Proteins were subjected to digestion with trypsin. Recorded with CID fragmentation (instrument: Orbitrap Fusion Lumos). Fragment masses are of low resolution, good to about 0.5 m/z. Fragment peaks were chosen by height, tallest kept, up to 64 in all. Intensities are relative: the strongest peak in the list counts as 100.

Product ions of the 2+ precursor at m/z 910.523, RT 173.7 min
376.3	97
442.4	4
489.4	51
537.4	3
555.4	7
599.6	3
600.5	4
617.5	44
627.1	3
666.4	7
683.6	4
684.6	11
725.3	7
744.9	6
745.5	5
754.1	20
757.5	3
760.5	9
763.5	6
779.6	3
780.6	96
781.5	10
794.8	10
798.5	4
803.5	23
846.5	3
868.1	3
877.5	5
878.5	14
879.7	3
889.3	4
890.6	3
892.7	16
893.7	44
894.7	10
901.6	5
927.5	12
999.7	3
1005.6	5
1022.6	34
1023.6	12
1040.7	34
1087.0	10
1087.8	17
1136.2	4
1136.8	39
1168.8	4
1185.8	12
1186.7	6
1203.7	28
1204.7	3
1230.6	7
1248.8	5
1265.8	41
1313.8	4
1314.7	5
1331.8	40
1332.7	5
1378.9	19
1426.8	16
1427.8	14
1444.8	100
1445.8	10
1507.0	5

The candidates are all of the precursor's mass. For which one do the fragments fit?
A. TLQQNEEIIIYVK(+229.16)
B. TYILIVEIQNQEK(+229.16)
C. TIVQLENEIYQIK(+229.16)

C; TIVQLENEIYQIK(+229.16).

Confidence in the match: confident, 99%
Explained peaks: {"y1 +K(+229.16)": 376.3, "y2 +I": 489.4, "y3 +Q": 617.5, "y4 +Y": 780.6, "y5 +I": 893.7, "y6 +E": 1022.6, "y7 +N": 1136.8, "y8 +E": 1265.8, "y9 +L": 1378.9, "y10 +Q": 1507.0, "y10++": 754.1, "y11++ +V": 803.5, "b4": 442.4, "b5 +L": 555.4, "b6 +E": 684.6, "b7 +N": 798.5, "b8 +E": 927.5, "b9 +I": 1040.7, "b10 +Y": 1203.7, "b11 +Q": 1331.8, "b12 +I": 1444.8, "y3-NH3": 600.5, "y4-NH3": 763.5, "y6-NH3": 1005.6, "y8-NH3": 1248.8, "y11-H2O++": 794.8, "b5-H2O": 537.4, "b6-H2O": 666.4, "b10-H2O": 1185.8, "b11-H2O": 1313.8, "b11-NH3": 1314.7, "b12-H2O": 1426.8, "p-H2O++": 901.6, "y5 iso1": 894.7, "b10 iso1": 1204.7, "b11 iso1": 1332.7, "b12 iso1": 1445.8}